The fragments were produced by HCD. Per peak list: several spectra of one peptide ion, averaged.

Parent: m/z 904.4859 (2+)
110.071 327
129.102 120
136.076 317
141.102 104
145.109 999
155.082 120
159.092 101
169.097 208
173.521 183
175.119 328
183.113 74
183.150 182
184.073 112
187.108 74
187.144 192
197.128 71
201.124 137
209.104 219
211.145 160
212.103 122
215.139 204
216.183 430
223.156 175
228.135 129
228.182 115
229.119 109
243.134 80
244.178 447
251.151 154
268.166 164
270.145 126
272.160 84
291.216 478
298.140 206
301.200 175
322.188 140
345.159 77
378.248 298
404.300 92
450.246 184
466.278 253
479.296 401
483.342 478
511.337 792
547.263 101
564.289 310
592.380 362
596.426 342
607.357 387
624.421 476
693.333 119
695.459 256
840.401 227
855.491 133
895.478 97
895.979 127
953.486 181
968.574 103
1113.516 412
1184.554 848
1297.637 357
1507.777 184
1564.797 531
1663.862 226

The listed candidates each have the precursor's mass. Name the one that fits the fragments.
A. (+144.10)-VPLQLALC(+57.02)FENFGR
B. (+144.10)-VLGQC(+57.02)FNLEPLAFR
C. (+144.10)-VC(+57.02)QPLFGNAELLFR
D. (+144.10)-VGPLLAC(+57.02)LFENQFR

D. Matched b and y ion counts: 5 for A, 4 for B, 4 for C and 19 for D.

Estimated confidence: 0.99
What each peak is: tag ion (145.11) | internal GP (155.08) | y1 (175.12) | internal PL-CO (183.15) | internal PL (211.15) | a1 (216.18) | b1 (244.18) | internal GPL (268.17) | b2 (301.20) | y2 (322.19) | internal LAC(+57.02) (345.16) | y3 (450.25) | a4 (483.34) | b4 (511.34) | y4-NH3 (547.26) | y4 (564.29) | a5 (596.43) | b5 (624.42) | y5 (693.33) | b6 (695.46) | y6 (840.40) | b7 (855.49) | parent-H2O++ (895.48) | parent-NH3++ (895.98) | y7 (953.49) | b8 (968.57) | y8 (1113.52) | y9 (1184.55) | y10 (1297.64) | y12 (1507.78) | y13 (1564.80)